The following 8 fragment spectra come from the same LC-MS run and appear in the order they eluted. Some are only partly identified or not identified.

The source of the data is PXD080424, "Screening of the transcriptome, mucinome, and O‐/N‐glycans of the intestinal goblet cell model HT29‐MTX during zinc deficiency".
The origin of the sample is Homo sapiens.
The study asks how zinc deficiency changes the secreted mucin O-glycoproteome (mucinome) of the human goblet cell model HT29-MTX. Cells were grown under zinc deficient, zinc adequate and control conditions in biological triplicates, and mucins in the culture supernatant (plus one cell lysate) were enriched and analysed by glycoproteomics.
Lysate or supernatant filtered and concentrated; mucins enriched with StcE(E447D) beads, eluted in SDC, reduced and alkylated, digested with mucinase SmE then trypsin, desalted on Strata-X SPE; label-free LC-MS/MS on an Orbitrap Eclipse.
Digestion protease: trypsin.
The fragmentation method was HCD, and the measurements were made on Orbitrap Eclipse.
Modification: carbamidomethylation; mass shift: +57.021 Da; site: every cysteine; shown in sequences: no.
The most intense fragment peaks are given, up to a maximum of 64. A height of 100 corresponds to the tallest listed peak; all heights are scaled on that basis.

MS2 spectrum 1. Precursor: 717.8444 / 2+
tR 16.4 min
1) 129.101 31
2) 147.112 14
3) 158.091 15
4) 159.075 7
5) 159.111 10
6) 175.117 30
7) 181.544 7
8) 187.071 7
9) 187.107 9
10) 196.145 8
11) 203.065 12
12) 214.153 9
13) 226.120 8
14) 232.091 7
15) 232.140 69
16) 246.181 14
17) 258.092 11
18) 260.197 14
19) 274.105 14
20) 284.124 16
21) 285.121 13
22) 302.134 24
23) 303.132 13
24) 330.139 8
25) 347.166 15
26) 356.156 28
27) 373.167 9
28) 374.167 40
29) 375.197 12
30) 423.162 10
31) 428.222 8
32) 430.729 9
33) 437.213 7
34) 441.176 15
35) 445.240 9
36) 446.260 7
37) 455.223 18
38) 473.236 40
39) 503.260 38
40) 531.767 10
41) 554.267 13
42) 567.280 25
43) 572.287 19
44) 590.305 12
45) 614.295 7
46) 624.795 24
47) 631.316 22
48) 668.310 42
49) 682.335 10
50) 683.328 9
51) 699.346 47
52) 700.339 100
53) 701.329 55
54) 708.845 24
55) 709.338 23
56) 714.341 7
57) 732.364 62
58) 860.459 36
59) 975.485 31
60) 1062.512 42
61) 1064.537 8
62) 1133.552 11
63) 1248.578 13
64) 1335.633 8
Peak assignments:
175.117	y1 +R
375.197	y3 +AE
503.260	y4 +Q
631.316	y5 +Q
732.364	y6 +T
860.459	y7 +K
430.729	y7(2+)
975.485	y8 +D
1062.512	y9 +S
531.767	y9(2+)
1133.552	y10 +A
567.280	y10(2+)
1248.578	y11 +D
624.795	y11(2+)
1335.633	y12 +S
668.310	y12(2+)
187.107	b2 +VS
302.134	b3 +D
373.167	b4 +A
158.091	y1-NH3
614.295	y5-NH3
714.341	y6-H2O
284.124	b3-H2O
159.111	a2
708.845	parent-H2O(2+)
709.338	parent-NH3(2+)
159.075	internal-AS
187.071	internal-DA
203.065	internal-SD
274.105	internal-SDA
473.236	internal-DKTQ
Possible identities:
  VSDASDKTQQAER (secure)
Theoretical neutral mass: 1433.6746 Da | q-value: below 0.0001 | Taxon: Homo sapiens

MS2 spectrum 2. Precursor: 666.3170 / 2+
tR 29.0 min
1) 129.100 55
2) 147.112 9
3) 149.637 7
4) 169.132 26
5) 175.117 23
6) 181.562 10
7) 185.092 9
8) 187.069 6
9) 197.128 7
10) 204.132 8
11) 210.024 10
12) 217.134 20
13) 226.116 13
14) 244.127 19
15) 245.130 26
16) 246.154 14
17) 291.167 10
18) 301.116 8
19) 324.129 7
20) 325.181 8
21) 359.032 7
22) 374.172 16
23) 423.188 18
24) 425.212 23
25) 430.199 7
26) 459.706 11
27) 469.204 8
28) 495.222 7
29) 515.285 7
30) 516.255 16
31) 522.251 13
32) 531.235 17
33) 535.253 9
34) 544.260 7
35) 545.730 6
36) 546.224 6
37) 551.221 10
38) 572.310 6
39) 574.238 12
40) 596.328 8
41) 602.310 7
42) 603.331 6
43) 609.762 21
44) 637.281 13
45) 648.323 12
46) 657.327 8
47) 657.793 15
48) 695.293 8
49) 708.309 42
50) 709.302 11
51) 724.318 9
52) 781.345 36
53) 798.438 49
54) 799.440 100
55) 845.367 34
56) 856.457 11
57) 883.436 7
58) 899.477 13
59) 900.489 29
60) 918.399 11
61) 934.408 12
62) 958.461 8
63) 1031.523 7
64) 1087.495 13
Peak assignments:
147.112	y1 +K
204.132	y2 +G
291.167	y3 +S
522.251	y6 +GSS
708.309	y8 +GE
845.367	y9 +H
423.188	y9(2+)
958.461	y10 +L
1087.495	y11 +E
544.260	y11(2+)
609.762	y12(2+) +M
245.130	b2 +LM
374.172	b3 +E
129.100	y1-H2O
535.253	y11-H2O(2+)
217.134	a2
657.793	parent-NH3(2+)
324.129	internal-HGE
Possible identities:
  LMELHGEGSSSGK (secure)
Theoretical neutral mass: 1330.6187 Da | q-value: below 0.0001 | Taxon: Homo sapiens

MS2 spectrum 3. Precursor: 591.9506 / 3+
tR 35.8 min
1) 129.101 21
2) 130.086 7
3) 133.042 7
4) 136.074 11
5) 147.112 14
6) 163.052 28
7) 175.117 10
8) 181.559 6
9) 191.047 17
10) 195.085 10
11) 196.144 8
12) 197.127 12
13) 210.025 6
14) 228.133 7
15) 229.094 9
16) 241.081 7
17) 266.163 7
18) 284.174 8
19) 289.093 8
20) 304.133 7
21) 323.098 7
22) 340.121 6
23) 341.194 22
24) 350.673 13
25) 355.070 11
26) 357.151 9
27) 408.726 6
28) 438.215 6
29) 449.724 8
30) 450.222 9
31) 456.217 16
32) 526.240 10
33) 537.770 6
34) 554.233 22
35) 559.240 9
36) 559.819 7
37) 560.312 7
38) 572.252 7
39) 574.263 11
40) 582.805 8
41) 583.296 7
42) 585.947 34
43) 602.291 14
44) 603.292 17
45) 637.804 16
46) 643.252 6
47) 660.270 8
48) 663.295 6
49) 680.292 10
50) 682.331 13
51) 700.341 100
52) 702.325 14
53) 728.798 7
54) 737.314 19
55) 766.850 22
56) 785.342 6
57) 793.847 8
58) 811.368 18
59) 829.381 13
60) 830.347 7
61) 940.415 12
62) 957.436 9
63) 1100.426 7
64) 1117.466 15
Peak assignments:
175.117	y1 +R
408.726	y8(2+)
537.770	y10(2+) +EE
602.291	y11(2+) +E
637.804	y12(2+) +A
702.325	y13(2+) +E
766.850	y14(2+) +E
663.295	b12-H2O(2+)
585.947	parent-H2O(3+)
Possible identities:
  QLEEAEEEASRAQAGR (probable)
Theoretical neutral mass: 1772.8289 Da | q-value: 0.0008 | Taxon: Homo sapiens

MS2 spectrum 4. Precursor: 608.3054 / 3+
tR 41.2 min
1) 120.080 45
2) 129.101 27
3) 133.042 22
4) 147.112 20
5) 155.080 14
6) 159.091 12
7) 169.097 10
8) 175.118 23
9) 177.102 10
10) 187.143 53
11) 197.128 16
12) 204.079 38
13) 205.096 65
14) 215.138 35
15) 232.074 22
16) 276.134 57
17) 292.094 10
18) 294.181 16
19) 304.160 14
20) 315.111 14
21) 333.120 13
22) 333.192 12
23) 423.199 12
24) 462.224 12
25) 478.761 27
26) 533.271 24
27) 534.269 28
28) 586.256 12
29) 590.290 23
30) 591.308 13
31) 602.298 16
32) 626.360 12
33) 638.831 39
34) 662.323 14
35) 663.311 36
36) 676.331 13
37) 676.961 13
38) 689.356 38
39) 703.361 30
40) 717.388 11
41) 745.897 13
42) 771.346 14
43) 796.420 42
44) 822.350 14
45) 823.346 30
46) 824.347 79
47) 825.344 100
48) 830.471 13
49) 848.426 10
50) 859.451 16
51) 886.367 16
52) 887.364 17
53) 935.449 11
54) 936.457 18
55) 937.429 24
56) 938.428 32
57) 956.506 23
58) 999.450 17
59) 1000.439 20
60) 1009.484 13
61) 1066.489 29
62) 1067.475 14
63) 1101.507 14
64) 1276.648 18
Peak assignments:
147.112	y1 +K
294.181	y2 +F
1276.648	y10
638.831	y10(2+)
689.356	y11(2+) +T
745.897	y12(2+) +I
796.420	y13(2+) +T
232.074	b2 +CA
333.120	b3 +T
129.101	y1-H2O
315.111	b3-H2O
999.450	b9-NH3
133.042	a1
204.079	a2
602.298	parent-H2O(3+)
120.080	F immonium
Possible identities:
  CATITPDEKRVEEFK (probable)
Theoretical neutral mass: 1821.8931 Da | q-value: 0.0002 | Taxon: Homo sapiens

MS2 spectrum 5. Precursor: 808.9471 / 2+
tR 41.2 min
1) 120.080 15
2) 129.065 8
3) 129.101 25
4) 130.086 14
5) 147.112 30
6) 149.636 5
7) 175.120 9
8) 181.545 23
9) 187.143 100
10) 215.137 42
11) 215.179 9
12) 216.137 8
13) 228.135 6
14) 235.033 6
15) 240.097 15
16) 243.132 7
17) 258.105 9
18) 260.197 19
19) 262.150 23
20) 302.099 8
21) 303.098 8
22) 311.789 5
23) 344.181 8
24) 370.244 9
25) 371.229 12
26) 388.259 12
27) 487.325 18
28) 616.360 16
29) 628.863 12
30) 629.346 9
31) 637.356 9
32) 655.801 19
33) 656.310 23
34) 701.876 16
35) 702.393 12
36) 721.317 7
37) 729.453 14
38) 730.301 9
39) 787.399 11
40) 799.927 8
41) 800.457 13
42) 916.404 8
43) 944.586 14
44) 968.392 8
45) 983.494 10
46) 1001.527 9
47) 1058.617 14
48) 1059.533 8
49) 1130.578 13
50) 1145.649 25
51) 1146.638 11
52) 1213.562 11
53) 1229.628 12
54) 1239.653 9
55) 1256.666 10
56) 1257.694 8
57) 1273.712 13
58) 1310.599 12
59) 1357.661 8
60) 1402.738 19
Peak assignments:
147.112	y1 +K
260.197	y2 +I
388.259	y3 +Q
487.325	y4 +V
616.360	y5 +E
729.453	y6 +L
944.586	y8 +SK
1058.617	y9 +N
1145.649	y10 +S
1273.712	y11 +Q
637.356	y11(2+)
1402.738	y12 +E
701.876	y12(2+)
215.137	b2 +TL
344.181	b3 +E
1001.527	b9
1130.578	b10 +E
1229.628	b11 +V
129.101	y1-H2O
130.086	y1-NH3
370.244	y3-H2O
371.229	y3-NH3
1256.666	y11-NH3
187.143	a2
799.927	parent-H2O(2+)
228.135	internal-VQ
243.132	internal-LE
Possible identities:
  TLEQSNSKLEVQIK (secure)
Theoretical neutral mass: 1615.8781 Da | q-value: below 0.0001 | Taxon: Homo sapiens

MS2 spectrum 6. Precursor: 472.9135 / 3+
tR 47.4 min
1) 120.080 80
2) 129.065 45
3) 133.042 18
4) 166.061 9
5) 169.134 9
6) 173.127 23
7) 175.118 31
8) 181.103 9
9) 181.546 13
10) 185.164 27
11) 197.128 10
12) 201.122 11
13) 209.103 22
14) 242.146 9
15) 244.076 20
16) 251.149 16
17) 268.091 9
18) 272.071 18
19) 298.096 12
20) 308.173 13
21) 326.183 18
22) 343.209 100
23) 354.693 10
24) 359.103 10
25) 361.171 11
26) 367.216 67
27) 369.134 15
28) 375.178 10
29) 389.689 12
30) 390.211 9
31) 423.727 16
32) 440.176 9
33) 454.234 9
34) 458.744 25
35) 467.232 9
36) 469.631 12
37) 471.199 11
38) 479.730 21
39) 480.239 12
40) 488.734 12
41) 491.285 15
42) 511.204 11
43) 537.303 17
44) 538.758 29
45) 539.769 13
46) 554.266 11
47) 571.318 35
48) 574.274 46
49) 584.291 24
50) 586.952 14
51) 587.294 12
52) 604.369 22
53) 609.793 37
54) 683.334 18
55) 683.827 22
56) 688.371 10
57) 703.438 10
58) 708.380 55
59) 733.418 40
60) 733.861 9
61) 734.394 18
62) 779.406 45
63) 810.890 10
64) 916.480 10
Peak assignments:
916.480	y8
458.744	y8(2+)
242.146	b2 +QI
467.232	parent-NH3(3+)
133.042	C(cam) immonium
Possible identities:
  QICVVM(ox)LESPPK (outside chance)

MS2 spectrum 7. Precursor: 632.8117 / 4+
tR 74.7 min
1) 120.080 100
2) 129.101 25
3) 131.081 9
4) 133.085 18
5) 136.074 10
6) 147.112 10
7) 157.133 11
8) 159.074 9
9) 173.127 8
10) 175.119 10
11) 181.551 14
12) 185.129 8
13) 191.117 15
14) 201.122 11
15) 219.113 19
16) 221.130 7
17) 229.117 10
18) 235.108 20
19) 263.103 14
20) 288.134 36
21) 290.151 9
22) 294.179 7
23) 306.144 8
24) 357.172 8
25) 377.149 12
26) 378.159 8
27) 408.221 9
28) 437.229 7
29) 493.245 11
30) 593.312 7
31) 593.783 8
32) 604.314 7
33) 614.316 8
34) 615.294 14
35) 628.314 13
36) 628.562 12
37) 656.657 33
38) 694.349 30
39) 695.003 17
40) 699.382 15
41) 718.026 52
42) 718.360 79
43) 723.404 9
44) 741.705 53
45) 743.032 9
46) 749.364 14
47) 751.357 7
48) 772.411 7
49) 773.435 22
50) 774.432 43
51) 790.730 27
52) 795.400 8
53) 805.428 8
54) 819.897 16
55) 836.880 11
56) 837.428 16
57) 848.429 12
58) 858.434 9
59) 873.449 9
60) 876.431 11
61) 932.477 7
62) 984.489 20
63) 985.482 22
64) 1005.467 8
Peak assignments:
147.112	y1 +K
294.179	y2 +F
408.221	y3 +N
749.364	y6 +DPE
848.429	y7 +V
985.482	y8 +H
493.245	y8(2+)
751.357	y12(2+)
819.897	y13(2+) +H
876.431	y14(2+) +L
984.489	y16(2+) +SE
656.657	y16(3+)
694.349	y17(3+) +L
718.026	y18(3+) +A
741.705	y19(3+) +A
790.730	y20(3+) +F
159.074	b2 +GT
306.144	b3 +F
288.134	b3-H2O
131.081	a2
628.314	parent-H2O(4+)
628.562	parent-NH3(4+)
157.133	internal-AL-CO
185.129	internal-AL
219.113	internal-FA
290.151	internal-FAA
120.080	F immonium
718.360	y18(3+)+i
Possible identities:
  GTFAALSELHCDKLHVDPENFK (secure)
Theoretical neutral mass: 2527.2166 Da | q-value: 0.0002 | Taxon: Bos taurus

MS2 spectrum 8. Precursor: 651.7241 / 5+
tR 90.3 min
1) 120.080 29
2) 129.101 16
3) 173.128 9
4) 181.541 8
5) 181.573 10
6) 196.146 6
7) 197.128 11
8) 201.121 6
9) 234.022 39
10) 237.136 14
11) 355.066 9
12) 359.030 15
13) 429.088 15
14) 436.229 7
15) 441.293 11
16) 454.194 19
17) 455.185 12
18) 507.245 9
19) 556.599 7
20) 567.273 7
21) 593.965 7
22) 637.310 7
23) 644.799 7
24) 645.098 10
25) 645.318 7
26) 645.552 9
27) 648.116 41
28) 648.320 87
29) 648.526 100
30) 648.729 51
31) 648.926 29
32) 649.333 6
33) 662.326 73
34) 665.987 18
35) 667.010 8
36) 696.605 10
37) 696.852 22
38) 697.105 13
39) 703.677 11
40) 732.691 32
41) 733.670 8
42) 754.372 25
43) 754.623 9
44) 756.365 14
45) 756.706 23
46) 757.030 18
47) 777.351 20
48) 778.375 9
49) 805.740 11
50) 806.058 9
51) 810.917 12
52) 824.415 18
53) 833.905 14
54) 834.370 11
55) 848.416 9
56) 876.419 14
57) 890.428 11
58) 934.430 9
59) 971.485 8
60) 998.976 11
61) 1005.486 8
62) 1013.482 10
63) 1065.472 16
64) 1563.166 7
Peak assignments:
436.229	y3 +NFR
662.326	y5 +PE
777.351	y6 +D
876.419	y7 +V
1013.482	y8 +H
507.245	y8(2+)
833.905	y13(2+)
890.428	y14(2+) +L
593.965	y14(3+)
665.987	y16(3+) +SE
703.677	y17(3+) +L
732.691	y18(3+) +S
756.365	y19(3+) +A
454.194	b4-H2O
455.185	b4-NH3
567.273	b5-H2O
824.415	b8-NH3
971.485	b9-NH3
648.116	parent-H2O(5+)
648.320	parent-NH3(5+)
173.128	internal-SL-CO
201.121	internal-SL
237.136	internal-HV
120.080	F immonium
648.526	parent-NH3(5+)+i
648.729	parent-NH3(5+)+2i
648.926	parent-NH3(5+)+3i
756.706	y19(3+)+i
Possible identities:
  QLDDLKGAFASLSELHCDKLHVDPENFR (probable)
Theoretical neutral mass: 3253.5826 Da | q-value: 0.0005 | Taxon: Bos taurus